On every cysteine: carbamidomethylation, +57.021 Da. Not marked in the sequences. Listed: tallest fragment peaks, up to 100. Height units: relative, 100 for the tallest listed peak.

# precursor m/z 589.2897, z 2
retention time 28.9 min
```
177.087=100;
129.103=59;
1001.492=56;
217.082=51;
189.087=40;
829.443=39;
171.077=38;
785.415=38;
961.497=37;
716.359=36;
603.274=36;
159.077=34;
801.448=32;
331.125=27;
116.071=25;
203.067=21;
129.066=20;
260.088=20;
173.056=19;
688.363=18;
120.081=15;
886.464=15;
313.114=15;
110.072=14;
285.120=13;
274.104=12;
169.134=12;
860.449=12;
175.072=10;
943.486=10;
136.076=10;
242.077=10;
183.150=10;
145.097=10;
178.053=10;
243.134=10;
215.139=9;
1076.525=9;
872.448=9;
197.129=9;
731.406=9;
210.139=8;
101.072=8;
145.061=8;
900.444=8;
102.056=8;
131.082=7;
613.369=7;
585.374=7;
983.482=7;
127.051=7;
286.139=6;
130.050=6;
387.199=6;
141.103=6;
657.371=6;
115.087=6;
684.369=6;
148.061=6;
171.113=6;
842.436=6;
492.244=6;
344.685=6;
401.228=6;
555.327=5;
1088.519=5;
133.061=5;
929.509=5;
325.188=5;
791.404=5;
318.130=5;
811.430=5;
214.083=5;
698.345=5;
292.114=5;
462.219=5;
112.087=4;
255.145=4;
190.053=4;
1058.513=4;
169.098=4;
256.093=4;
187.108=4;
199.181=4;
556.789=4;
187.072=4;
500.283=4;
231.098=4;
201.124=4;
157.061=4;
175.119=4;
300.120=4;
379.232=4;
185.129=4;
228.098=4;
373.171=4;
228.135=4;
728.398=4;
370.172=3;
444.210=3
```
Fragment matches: 177.087 = y2 +SA | 292.114 = y3 +D | 462.219 = y5 +IG | 731.406 = y7 +RL | 860.449 = y8 +E | 961.497 = y9 +T | 1076.525 = y10 +D | 217.082 = b2 +TD | 318.130 = b3 +T | 603.274 = b5 +ER | 716.359 = b6 +L | 829.443 = b7 +I | 886.464 = b8 +G | 1001.492 = b9 +D | 1088.519 = b10 +S | 159.077 = y2-H2O | 274.104 = y3-H2O | 331.125 = y4-H2O | 444.210 = y5-H2O | 842.436 = y8-H2O | 943.486 = y9-H2O | 1058.513 = y10-H2O | 300.120 = b3-H2O | 698.345 = b6-H2O | 811.430 = b7-H2O | 983.482 = b9-H2O | 492.244 = b9-H2O 2+ | 189.087 = a2 | 688.363 = a6 | 801.448 = a7 | 145.061 = internal GD-CO | 171.113 = internal IG | 173.056 = internal GD | 175.072 = internal DS-CO | 203.067 = internal DS | 231.098 = internal TE | 242.077 = internal GDS-H2O | 260.088 = internal GDS | 286.139 = internal IGD | 373.171 = internal IGDS | 387.199 = internal TER | 500.283 = internal TERL | 102.056 = E immonium | 112.087 = R-NH3 immonium
Assignment: TDTERLIGDSA
Probability: 99%
Alternatives: none
Chemical formula: C47H80N14O21
Bonds covered: 10 of 10
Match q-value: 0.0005
Observed mass: 1176.565 Da
Peptide ends: one end was not made by the enzyme
Residues whose order the peaks leave open: none

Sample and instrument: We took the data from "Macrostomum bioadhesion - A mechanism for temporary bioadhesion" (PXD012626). This sample is of Macrostomum lignano origin. The sample: strain: DV1; material: tail tissue; extract: deglycosylated. The proteins underwent Lys-N digestion. These are HCD spectra acquired on Q Exactive.